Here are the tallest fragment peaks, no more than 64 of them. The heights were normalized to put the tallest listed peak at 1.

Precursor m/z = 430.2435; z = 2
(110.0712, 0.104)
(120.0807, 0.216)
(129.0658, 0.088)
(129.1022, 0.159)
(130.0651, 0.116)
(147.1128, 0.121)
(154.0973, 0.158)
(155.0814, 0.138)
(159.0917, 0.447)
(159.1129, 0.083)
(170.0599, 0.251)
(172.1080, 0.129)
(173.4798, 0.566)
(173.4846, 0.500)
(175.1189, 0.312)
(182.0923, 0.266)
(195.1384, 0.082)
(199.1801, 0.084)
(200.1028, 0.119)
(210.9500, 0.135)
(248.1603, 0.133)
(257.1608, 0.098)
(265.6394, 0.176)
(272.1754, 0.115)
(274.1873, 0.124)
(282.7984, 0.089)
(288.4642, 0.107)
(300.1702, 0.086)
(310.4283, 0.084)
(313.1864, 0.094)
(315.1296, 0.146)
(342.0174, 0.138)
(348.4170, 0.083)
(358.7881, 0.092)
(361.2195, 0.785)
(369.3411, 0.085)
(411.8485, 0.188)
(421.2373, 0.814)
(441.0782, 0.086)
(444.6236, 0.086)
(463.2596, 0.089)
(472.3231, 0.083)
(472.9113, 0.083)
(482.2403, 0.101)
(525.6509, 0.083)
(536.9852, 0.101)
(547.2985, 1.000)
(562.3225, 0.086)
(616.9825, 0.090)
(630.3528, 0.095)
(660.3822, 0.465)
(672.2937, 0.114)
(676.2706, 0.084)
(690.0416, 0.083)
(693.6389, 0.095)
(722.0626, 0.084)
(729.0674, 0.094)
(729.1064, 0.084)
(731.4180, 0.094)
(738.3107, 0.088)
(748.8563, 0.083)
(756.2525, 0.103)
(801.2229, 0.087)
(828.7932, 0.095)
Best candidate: AGALWSVR
Posterior probability: 60%
Could also be: QAIWSVR, 30%
Observed mass: 858.472 Da
What each peak is for the leading candidate: 129.0658 b2, 159.0917 Imm-W, 172.1080 a3, 175.1189 y1, 182.0923 b3-H2O, 200.1028 b3, 257.1608 y2-NH3, 265.6394 y4-NH3++, 272.1754 int. LW-CO, 274.1873 y2, 300.1702 int. LW, 313.1864 b4, 361.2195 y3, 421.2373 prec-H2O++, 547.2985 y4, 660.3822 y5, 731.4180 y6

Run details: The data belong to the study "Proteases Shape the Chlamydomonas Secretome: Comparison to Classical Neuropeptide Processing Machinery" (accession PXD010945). Taxonomy: Chlamydomonas reinhardtii. Experimental condition: material: soluble secretome of mating gametes; extract: SDS-PAGE gel slice, tryptic digest. Digest: trypsin. MS2 spectra: HCD, acquired on Orbitrap Fusion.